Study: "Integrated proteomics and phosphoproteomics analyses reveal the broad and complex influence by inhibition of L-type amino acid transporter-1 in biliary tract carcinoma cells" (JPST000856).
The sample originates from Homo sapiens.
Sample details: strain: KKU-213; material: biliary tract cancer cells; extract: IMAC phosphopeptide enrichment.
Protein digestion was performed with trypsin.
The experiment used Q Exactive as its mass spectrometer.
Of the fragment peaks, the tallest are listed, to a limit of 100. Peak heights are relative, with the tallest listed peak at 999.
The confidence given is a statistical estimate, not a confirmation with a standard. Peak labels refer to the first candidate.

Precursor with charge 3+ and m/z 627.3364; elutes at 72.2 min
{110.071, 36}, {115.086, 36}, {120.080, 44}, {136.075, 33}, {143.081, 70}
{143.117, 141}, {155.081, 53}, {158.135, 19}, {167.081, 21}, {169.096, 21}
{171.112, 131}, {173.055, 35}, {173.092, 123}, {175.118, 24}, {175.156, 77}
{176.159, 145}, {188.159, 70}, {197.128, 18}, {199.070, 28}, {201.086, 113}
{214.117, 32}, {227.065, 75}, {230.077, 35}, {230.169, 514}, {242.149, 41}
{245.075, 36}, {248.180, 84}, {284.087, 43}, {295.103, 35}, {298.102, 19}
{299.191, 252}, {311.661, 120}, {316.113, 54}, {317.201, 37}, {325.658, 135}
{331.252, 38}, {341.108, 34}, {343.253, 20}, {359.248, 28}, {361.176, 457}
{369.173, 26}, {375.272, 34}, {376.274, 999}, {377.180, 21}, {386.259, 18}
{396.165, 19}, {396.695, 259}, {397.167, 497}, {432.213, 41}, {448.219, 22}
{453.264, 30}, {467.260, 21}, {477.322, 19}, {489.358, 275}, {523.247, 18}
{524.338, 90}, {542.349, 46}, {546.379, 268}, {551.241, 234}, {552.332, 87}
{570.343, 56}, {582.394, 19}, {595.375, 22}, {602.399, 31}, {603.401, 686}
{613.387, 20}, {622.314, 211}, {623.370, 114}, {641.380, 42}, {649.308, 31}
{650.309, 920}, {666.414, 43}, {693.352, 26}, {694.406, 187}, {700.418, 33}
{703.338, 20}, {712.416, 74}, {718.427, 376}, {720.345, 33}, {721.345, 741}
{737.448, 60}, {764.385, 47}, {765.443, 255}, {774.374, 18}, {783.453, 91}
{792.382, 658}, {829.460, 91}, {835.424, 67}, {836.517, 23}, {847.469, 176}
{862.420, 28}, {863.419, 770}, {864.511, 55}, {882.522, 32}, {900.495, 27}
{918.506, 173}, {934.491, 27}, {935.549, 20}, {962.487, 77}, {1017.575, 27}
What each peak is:
376.27 y_1 +K[+229.1629]
489.36 y_2 +L
546.38 y_3 +G
603.40 y_4 +G
718.43 y_5 +D
847.47 y_6 +E
918.51 y_7 +A
1017.58 y_8 +V
397.17 b_1 +[+229.1629]-S[+79.9663]
551.24 b_3 +PG
650.31 b_4 +V
721.35 b_5 +A
792.38 b_6 +A
863.42 b_7 +A
962.49 b_8 +V
359.25 y_1-NH3
700.42 y_5-H2O
829.46 y_6-H2O
900.50 y_7-H2O
453.26 b_3-H3PO4
552.33 b_4-H3PO4
623.37 b_5-H3PO4
703.34 b_5-H2O
694.41 b_6-H3PO4
774.37 b_6-H2O
765.44 b_7-H3PO4
864.51 b_8-H3PO4
935.55 b_9-H3PO4
369.17 a_1
523.25 a_3
622.31 a_4
693.35 a_5
764.39 a_6
835.42 a_7
934.49 a_8
115.09 int. AA-CO
143.08 int. AA
143.12 int. VA-CO
155.08 int. PG
171.11 int. VA
173.06 int. DG
173.09 int. AE-CO
201.09 int. AE
214.12 int. AAA
227.07 int. ED-H2O
230.08 int. DGG
242.15 int. VAA
245.08 int. ED
298.10 int. AED-H2O
316.11 int. AED
467.26 int. PGVAAA
230.17 whole tag
Match: [+229.1629]-S[+79.9663]PGVAAAVAEDGGLK[+229.1629]
How sure: very strong
Theoretical neutral mass: 1878.9858 Da | Error: +0.8 ppm | Bond coverage: 13 of 14 | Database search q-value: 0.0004 | Protein match: DCN1-like protein 5 (DCUN1D5, Q9BTE7) | Protein positions: 9-23